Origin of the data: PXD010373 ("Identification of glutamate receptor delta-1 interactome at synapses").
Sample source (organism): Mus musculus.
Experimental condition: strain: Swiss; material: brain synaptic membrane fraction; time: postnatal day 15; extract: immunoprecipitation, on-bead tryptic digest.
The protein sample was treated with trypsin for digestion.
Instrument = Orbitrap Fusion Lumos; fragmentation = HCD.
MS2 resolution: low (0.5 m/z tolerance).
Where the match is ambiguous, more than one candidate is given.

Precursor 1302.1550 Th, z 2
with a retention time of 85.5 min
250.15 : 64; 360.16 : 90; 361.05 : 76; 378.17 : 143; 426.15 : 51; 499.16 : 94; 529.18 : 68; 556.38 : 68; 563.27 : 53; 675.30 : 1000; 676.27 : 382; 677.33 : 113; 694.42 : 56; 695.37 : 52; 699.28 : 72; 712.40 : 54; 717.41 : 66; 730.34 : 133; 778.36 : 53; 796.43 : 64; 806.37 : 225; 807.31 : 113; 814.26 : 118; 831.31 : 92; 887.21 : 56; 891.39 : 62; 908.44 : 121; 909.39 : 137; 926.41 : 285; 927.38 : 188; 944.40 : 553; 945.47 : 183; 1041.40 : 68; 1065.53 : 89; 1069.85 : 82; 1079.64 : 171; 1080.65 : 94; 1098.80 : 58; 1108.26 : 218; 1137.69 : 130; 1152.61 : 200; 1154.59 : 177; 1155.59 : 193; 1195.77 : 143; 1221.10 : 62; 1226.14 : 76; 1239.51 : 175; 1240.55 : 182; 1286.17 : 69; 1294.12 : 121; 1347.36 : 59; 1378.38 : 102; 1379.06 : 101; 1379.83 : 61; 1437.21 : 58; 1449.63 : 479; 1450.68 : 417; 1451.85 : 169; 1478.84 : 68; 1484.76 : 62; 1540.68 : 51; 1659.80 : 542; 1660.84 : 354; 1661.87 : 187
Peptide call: TLSSGPSSNLPLPLSSSATMPSIQCK (prob. 99%)
Modified residues: none; Calculated monoisotopic mass: 2602.2982 Da; Mass error: -1.1 ppm; Share of listed intensity explained: 66%; Backbone bonds with an ion: 14 of 25; Source protein: Glutamate receptor ionotropic, delta-1 (Grid1, Q61627); Residues: 942-967; Organism: Mus musculus; Order not shown by the fragments: T1-S4, P6-S8, P13-L14, S17-T19, P21-I23, C25-K26
Fragment annotation: y2 = 250.15, y3 = 378.17, y6 = 675.30, y7 = 806.37, y10 = 1065.53, y11 = 1152.61, y12 = 1239.51, y14 = 1449.63, y16 = 1659.80, y17++ = 887.21, y21++ = 1079.64, y22++ = 1108.26, b8 = 717.41, b9 = 831.31, b10 = 944.40, b11 = 1041.40, b12 = 1154.59, y3-H2O = 360.16, b8-H2O = 699.28, b9-NH3 = 814.26, b10-H2O = 926.41, b12-NH3 = 1137.69, p-NH3++ = 1294.12, y6 isotope = 676.27, y7 isotope = 807.31, b10 isotope = 945.47, y14 isotope = 1450.68, y16 isotope = 1660.84